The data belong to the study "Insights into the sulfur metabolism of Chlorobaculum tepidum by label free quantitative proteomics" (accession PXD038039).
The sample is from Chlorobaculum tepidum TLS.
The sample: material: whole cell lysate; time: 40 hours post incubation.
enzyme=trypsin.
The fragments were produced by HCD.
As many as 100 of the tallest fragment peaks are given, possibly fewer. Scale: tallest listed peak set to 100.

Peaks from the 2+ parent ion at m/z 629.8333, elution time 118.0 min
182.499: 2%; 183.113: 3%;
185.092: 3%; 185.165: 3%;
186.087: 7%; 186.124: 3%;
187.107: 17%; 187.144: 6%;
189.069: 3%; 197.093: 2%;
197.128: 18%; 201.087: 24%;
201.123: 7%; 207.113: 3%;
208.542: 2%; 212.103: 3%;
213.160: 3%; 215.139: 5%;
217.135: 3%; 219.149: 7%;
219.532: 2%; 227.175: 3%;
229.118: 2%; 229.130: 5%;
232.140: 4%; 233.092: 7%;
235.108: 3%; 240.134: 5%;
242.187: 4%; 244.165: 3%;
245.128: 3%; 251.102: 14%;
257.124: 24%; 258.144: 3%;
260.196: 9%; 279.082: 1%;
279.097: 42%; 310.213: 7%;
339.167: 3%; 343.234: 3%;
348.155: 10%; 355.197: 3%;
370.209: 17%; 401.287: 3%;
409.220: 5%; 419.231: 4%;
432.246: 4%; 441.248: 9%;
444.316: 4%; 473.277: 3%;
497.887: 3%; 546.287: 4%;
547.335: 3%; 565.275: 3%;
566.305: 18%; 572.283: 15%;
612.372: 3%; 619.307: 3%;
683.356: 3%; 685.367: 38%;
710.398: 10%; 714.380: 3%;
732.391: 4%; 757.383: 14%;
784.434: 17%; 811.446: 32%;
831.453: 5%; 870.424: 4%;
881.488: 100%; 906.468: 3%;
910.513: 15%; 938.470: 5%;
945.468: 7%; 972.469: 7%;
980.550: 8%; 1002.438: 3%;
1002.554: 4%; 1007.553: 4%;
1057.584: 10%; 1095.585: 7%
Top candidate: YDVPVIYYAR [90%]
PTMs: none; Theoretical neutral mass: 1257.6394 Da; Precursor mass error: +10.1 ppm; Explained intensity: 39%; Cleavages seen: 7 of 9; Precursor neutral mass: 1257.652 Da; Residues the ladder does not order: Y8-R10
Fragment matches:
ion	m/z
y2-NH3	229.130
a2	251.102
b2	279.097
int(PVI)	310.213
y3	409.220
y7^2	441.248
int(PVIY)	473.277
y4	572.283
y5	685.367
y6	784.434
y7	881.488
y8	980.550
y9	1095.585